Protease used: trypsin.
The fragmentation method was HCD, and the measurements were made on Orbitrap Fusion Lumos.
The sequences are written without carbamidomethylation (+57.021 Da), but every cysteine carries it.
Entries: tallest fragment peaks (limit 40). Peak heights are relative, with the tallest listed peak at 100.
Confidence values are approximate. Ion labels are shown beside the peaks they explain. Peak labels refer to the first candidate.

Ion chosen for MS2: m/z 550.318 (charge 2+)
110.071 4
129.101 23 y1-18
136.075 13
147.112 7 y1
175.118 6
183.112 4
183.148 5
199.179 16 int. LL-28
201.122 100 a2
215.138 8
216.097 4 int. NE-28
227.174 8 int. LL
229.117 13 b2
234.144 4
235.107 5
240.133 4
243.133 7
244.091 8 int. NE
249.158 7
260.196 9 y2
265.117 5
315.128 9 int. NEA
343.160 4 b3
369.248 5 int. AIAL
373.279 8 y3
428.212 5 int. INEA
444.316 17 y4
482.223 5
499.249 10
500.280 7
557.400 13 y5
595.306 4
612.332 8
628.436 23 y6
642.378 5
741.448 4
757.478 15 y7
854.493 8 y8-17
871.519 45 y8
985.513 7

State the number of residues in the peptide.
The peptide is 10 residues long.

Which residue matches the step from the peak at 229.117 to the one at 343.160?
They sit 114.043 apart, and that matches asparagine (N) (residue mass 114.043).

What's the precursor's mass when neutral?
The m/z less the proton mass (1.00728), all multiplied by 2, is 1098.621 Da.

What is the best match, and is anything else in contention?
DINEAIALLK, 99%